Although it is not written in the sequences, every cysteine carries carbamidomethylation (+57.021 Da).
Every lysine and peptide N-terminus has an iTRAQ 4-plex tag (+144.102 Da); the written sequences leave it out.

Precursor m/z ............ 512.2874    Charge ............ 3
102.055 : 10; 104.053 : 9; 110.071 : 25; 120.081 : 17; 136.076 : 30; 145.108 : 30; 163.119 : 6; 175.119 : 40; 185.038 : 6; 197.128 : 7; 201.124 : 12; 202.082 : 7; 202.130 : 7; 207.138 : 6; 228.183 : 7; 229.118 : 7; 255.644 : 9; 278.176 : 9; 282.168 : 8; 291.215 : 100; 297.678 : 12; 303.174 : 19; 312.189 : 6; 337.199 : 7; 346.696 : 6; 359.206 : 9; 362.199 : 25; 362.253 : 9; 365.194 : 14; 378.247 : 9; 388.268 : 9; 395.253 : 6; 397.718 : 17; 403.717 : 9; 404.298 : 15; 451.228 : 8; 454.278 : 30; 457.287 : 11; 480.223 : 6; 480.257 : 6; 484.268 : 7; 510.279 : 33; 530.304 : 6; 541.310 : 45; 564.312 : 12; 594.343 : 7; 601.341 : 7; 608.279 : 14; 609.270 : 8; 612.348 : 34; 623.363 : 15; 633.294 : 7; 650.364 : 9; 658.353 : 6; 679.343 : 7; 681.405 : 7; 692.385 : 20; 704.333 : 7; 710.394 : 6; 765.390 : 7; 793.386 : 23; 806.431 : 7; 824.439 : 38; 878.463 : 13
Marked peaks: 110.07: imm. H, 136.08: imm. Y, 145.11: whole tag, 201.12: int LS, 202.08: int SN, 229.12: int LD, 255.64: b(3)++, 282.17: b(1), 291.22: y(1), 312.19: b(4)++, 346.70: b(5)-H2O++, 395.25: b(2), 403.72: b(6)-H2O++, 454.28: y(2), 510.28: b(3), 541.31: y(3), 594.34: y(4)-H2O, 612.35: y(4), 623.36: b(4), 692.39: b(5)-H2O, 710.39: b(5), 806.43: b(6)-H2O, 824.44: b(6)
Proposed peptide: HLDLSNVASYK
Confidence: very strong
Chemical formula: C63[13C]6H111N17[15N]2O20
Theoretical neutral mass: 1533.8395 Da
Mass error: +0.6 ppm
Bonds covered: 10 of 10
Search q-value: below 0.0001
Protein: Protein kinase C and casein kinase substrate in neurons protein 2 (Pacsin2, Q9WVE8)
Observed mass: 1533.840 Da
Order taken from the database: none

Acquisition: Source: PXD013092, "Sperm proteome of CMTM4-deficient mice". The specimen is from Mus musculus. Recorded for this sample: material: sperm; itraq mix: Cmtm4 knockout and wild type. Protein cleavage by trypsin. Instrument | Q Exactive.